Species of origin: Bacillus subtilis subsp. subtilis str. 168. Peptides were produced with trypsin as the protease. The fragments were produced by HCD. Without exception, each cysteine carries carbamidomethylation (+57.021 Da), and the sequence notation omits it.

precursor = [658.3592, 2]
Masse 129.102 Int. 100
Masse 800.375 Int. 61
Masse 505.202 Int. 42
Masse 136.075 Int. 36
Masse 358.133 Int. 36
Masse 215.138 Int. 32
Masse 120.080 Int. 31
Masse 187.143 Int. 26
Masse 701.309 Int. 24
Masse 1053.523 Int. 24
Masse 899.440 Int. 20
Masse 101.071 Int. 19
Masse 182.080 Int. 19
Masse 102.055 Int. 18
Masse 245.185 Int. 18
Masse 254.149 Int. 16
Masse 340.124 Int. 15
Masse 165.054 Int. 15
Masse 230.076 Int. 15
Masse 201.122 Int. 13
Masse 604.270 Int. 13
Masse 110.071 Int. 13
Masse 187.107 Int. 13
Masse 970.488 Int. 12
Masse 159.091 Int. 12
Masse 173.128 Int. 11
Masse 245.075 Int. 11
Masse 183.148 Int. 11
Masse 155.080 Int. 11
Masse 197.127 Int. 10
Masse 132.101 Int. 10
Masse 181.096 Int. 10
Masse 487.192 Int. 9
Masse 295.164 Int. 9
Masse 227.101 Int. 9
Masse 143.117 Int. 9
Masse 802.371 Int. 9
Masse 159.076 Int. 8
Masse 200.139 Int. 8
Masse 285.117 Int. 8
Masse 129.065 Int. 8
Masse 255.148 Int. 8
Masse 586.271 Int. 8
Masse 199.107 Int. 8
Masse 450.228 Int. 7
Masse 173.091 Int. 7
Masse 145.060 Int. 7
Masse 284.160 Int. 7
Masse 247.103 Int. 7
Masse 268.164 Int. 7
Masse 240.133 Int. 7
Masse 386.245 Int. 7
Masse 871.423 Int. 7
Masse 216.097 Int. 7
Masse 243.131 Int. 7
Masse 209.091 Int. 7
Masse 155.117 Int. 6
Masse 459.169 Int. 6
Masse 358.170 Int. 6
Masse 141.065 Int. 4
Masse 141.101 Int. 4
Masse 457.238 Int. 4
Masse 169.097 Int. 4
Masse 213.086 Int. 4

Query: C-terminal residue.
Leucine or isoleucine [L/I].

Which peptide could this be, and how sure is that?
NKDVEDVVATIL (0.98)

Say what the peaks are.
{"imm E": 102.055, "y1": 132.101, "y2": 245.185, "b3": 358.170, "b8^2+": 450.228, "b4": 457.238, "b6": 701.309, "b7": 800.375, "b8": 899.440, "b9": 970.488, "b10-18": 1053.523}

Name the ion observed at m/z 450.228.
That peak, m/z 450.228, is b8^2+: the first 8 residues (NKDVEDVV), charge 2+.